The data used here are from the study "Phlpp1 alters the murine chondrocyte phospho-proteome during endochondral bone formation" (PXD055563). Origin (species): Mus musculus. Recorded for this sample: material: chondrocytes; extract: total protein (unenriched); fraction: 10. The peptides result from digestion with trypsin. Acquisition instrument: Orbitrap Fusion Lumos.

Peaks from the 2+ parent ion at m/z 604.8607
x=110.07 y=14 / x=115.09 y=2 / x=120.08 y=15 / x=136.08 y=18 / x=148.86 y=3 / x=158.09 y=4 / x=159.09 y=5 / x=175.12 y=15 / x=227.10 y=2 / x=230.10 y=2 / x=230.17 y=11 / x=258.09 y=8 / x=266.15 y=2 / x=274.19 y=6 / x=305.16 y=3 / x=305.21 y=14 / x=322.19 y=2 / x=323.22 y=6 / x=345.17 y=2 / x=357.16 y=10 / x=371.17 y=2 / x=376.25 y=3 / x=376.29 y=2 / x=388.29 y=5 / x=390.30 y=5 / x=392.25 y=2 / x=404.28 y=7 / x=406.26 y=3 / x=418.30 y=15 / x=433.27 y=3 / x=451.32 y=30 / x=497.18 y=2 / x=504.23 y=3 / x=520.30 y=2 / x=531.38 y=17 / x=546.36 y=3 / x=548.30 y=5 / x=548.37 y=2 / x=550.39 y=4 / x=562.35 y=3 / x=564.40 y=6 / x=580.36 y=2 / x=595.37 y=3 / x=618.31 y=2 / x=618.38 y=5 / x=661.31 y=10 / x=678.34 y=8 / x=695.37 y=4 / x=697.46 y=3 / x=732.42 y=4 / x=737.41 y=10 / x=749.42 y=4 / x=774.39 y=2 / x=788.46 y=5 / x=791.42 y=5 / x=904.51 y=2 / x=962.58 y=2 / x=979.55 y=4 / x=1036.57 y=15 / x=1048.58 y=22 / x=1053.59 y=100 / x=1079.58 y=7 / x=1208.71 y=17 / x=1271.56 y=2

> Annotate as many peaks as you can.
175.12 = y1 | 322.19 = y2 | 678.34 = y5 | 791.42 = y6 | 418.30 = b1 | 531.38 = b2 | 788.46 = b4 | 158.09 = y1-NH3 | 305.16 = y2-NH3 | 661.31 = y5-NH3 | 774.39 = y6-NH3 | 390.30 = a1 | 1208.71 = precursor | 357.16 = internal-PC(cam)V | 371.17 = internal-LPC(cam) | 504.23 = internal-PC(cam)VF | 120.08 = imm. F | 305.21 = whole tag

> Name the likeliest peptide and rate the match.
(tmtpro)-ILPC(cam)VFR
Match confidence: 95%

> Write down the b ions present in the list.
b1, b2 and b4.

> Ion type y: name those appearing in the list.
y1, y2, y5 and y6.

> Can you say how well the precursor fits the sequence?
The computed m/z is 604.8609; the error is therefore -0.3 ppm.